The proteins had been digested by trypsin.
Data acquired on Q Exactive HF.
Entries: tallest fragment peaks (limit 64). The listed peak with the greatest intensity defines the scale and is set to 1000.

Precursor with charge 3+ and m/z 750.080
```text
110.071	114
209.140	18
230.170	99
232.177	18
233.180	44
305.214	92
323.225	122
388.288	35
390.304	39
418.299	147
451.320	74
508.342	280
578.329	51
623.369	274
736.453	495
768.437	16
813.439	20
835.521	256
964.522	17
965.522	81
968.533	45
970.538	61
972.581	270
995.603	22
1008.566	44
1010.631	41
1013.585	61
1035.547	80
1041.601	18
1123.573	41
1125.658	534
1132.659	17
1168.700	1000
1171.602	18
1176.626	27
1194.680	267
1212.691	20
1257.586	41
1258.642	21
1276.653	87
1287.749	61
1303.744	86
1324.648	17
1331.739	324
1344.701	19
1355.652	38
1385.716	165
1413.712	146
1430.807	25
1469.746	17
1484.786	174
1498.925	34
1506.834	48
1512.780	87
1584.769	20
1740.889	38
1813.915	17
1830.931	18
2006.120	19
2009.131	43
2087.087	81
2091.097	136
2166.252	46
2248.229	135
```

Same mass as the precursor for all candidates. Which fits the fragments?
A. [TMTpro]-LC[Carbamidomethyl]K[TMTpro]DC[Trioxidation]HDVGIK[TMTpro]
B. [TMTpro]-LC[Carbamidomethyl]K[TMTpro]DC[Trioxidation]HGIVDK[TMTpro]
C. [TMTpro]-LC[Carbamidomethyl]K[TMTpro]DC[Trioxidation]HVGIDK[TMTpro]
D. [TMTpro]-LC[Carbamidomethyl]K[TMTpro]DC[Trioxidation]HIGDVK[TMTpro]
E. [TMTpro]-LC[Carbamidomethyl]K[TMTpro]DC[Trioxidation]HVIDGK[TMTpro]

E, that is, [TMTpro]-LC[Carbamidomethyl]K[TMTpro]DC[Trioxidation]HVIDGK[TMTpro]. b and y ions matched to peaks: 11 for A, 11 for B, 13 for C, 11 for D and 17 for E.

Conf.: good
Fragment matches: y1 = 451.32, y2 = 508.34, y3 = 623.37, y4 = 736.45, y5 = 835.52, y6 = 972.58, y7 = 1123.57, y10 = 1830.93, b1 = 418.30, b2 = 578.33, b3 = 1010.63, b4 = 1125.66, b5 = 1276.65, b6 = 1413.71, b7 = 1512.78, b8²⁺ = 813.44, b9 = 1740.89, y10-NH3 = 1813.92, b5-H2O = 1258.64, a1 = 390.30, a6 = 1385.72, a7 = 1484.79, precursor = 2248.23, Imm-H = 110.07, intact tag = 305.21